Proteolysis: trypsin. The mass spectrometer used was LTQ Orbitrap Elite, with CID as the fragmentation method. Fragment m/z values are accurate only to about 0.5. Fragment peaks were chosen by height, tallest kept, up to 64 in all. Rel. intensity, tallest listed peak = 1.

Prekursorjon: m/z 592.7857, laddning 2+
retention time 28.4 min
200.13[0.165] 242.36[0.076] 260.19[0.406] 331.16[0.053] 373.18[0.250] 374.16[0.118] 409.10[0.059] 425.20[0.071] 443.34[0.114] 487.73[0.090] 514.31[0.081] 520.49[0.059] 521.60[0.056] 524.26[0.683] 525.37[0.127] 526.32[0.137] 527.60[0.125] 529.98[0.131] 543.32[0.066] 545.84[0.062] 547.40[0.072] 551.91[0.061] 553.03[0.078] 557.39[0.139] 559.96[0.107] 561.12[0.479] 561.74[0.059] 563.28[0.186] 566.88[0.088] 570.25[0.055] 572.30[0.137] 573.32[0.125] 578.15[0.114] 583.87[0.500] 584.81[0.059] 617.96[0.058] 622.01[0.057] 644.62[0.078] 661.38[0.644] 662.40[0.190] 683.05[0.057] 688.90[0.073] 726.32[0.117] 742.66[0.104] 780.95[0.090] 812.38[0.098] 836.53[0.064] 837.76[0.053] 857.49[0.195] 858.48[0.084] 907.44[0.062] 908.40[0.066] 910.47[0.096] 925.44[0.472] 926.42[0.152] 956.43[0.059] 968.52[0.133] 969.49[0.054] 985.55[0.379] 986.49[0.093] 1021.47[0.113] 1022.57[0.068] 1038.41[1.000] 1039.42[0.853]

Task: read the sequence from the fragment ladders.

The precursor sits at m/z 592.7857 with charge 2+, so the neutral mass is 1183.557 Da.

y series (read from the C-terminus; start 19.018, water plus a proton):
y2 260.19: +241.17 = a gap that fits K/Q + L/I (order open)
y3 373.18: +112.99 = L/I
y? 524.26: +151.08 = an unassigned stretch
y? 857.49: +333.23 = a gap that fits F + W, or M(+15.99) + W (order open)
y? 985.55: +128.06 = K/Q
MH+ minus the last y ion: 199.01 = a gap that fits A + K/Q (order open)

From the N-terminus, the b series, with one proton (1.007) as its origin:
b2 200.13: +199.12 = a gap that fits A + K/Q (order open)
b4 443.34: +243.21 = a gap that fits D + K/Q, or E + N, or G + W, or R + S (order open)
b6 661.38: +218.04 = a gap that fits A + F, or A + M(+15.99), or M + S (order open)
b? 812.38: +151.00 = an unassigned stretch
b? 925.44: +113.06 = L/I
b? 1038.41: +112.97 = L/I
The last b ion falls 128.14 short of MH+ minus water, which corresponds to K/Q

b 443.34 plus y 857.49 differs from the neutral mass plus two protons by 115.26 = D

Together the steps give [199.12 Da](K/Q)D[218.04 Da][151.00 Da]LL(K/Q), with each open stretch written as its mass. Each L may be isoleucine.

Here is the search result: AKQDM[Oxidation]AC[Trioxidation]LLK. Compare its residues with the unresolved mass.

199.12: AK, 199.132 by calculation
218.04: M[Oxidation]A, 218.073 by calculation
151.00: C[Trioxidation], 150.994 by calculation
Its calculated mass is 1183.558 Da, and the precursor gives 1183.557.

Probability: 0.90
Identified fragments: y(2) at 260.19, y(3) at 373.18, y(4) at 524.26, y(7) at 857.49, y(8) at 985.55, y(9)++ at 557.39, b(2) at 200.13, b(4) at 443.34, b(6) at 661.38, b(7) at 812.38, b(8) at 925.44, b(9) at 1038.41, b(4)-H2O at 425.20, b(5)-H2O at 572.30, b(8)-H2O at 907.44, b(8)-NH3 at 908.40, b(9)-NH3 at 1021.47, prec-H2O++ at 583.87, y(4) M+1 at 525.37, b(6) M+1 at 662.40, y(7) M+1 at 858.48, b(8) M+1 at 926.42, y(8) M+1 at 986.49, b(9)-NH3 M+1 at 1022.57